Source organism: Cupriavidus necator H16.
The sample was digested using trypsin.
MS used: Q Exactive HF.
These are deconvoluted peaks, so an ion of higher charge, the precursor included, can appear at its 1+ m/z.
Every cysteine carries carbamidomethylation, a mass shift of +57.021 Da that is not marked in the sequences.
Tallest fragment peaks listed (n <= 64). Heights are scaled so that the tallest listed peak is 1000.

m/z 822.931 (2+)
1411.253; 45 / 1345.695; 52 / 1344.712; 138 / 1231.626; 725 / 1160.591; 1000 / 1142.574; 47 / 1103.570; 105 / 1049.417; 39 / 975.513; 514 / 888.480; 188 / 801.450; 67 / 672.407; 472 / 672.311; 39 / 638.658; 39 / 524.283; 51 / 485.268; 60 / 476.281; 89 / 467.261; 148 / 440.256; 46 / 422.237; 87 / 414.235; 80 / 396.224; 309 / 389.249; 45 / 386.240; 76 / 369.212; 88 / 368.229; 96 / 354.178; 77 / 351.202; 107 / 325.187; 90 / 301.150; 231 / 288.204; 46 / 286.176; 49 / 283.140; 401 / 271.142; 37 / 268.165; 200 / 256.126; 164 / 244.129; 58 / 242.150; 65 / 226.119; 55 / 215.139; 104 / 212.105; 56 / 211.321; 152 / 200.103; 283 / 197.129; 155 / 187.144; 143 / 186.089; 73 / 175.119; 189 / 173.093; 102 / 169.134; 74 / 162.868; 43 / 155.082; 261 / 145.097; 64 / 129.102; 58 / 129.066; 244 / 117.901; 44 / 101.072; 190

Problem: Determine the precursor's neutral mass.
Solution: From (m/z − 1.00728) × 2 we get 1643.847 Da.

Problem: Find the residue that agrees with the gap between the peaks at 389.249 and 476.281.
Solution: The observed gap, 87.032, agrees with the residue mass of serine (S), 87.032.

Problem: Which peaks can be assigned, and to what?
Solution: 1160.591 [y11]; 1231.626 [y12]; 975.513 [y9]; 672.407 [y6]; 283.140 [b4-H2O]; 396.224 [b5-H2O]; 200.103 [b3]; 155.082 [internal AT-H2O]; 129.066 [b2]; 301.150 [b4]; 268.165 [internal ATL-H2O]; 101.072 [a2]; 175.119 [y1]; 888.480 [y8]; 197.129 [internal PV]; 467.261 [b6-H2O]; 187.144 [internal TL-CO]; 1344.712 [y13]; 1103.570 [y10]; 215.139 [internal TL]; 173.093 [internal AT]; 476.281 [y4]; 414.235 [b5]; 386.240 [a5]; 169.134 [internal PV-CO]; 186.089 [internal GQ]; 801.450 [y7]; 242.150 [internal LAG]; 145.097 [internal AT-CO]; 485.268 [b6]; 244.129 [internal AAT]; 226.119 [internal AAT-H2O]; 524.283 [b7-H2O]; 286.176 [internal ATL]; 1142.574 [y11-H2O]; 288.204 [y2]; 389.249 [y3]

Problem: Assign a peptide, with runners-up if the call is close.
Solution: GAATLAGQSSEPVSTLR
Chance of being right: 99%

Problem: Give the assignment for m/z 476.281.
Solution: The ion y4 accounts for m/z 476.281: the last 4 residues (STLR), charge 1+.

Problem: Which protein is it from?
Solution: Pyrroline-5-carboxylate reductase (proC, Q0K740), residues 215 to 231.